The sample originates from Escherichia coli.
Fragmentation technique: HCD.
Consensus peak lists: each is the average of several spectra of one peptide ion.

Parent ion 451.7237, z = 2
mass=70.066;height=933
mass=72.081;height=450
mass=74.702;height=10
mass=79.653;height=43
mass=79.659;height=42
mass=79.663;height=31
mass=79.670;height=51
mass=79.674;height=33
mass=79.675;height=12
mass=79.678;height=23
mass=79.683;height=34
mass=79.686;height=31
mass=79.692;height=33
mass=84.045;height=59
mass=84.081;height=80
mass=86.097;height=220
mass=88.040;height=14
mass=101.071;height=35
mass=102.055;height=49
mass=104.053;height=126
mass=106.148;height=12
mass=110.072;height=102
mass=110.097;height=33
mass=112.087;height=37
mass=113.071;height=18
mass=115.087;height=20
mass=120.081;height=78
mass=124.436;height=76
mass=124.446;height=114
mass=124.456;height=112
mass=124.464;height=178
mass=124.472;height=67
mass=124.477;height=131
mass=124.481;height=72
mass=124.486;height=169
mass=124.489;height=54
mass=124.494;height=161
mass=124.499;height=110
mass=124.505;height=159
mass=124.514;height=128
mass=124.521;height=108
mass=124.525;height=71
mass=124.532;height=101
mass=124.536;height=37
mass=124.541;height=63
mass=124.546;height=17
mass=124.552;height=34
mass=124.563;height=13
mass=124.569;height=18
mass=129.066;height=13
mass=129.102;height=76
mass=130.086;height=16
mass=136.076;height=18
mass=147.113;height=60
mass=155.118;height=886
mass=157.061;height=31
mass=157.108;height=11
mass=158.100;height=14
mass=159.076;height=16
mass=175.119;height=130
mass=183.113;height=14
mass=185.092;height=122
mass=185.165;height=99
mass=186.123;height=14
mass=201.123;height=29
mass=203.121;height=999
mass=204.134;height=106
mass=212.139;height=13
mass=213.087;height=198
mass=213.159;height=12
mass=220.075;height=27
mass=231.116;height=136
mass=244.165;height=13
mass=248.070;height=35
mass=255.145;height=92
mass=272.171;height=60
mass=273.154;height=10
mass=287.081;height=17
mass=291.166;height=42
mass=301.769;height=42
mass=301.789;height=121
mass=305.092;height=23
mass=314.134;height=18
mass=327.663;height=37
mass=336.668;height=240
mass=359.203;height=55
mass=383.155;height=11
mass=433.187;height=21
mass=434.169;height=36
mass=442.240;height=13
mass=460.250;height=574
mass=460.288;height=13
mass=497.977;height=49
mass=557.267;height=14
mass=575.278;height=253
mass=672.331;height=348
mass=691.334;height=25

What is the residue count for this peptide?
Residue count: 8.

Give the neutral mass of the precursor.
Result 901.433 Da; calc: (m/z − 1.00728) × 2.

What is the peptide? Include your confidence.
  VMPDTSPR 0.99

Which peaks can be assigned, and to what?
70.066 immonium P, 72.081 immonium V, 88.040 immonium D, 104.053 immonium M, 112.087 immonium R-17, 157.108 y1-18, 175.119 y1, 185.092 internal SP, 203.121 a2, 213.087 internal PD, 231.116 b2, 255.145 y2-17, 272.171 y2, 314.134 internal PDT, 327.663 y6-18^2, 336.668 y6^2, 359.203 y3, 442.240 y4-18, 460.250 y4, 557.267 y5-18, 575.278 y5, 672.331 y6

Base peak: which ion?
m/z 203.121 is assigned as a2, that is, the first 2 residues (VM), charge 1+, minus CO.